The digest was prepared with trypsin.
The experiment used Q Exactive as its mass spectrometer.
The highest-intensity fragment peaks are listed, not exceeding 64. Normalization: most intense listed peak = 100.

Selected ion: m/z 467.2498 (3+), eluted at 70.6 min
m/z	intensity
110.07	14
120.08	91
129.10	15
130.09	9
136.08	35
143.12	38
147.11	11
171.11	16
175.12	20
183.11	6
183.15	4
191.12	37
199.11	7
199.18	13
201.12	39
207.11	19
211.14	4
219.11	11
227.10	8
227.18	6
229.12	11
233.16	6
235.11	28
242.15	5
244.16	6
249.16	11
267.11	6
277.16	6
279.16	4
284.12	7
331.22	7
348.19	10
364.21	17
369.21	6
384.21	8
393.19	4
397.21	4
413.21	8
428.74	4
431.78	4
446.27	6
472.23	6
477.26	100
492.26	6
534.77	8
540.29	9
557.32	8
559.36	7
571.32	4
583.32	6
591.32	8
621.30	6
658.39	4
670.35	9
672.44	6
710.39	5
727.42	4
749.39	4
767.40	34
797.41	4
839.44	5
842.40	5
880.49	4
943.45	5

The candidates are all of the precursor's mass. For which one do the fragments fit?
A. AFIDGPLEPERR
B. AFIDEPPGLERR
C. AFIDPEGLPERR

It's C: AFIDPEGLPERR.

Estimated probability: 99%
Identified fragments:
y8^2+	477.26
immonium F	120.08
internal-ID-CO	201.12
internal-GL-CO	143.12
a2	191.12
y1	175.12
y6^2+	364.21
internal-GL	171.11
internal-ID	229.12
b2	219.11
y4-NH3	540.29
y9^2+	534.77
y4	557.32
internal-PE	227.10
y10^2+	591.32
internal-PEG	284.12
y2	331.22
internal-PE-CO	199.11
y7-NH3	839.44
y6-NH3	710.39
y7^2+	428.74
internal-LP	211.14
internal-LP-CO	183.15
y4^2+	279.16
y6	727.42
internal-PEGL	397.21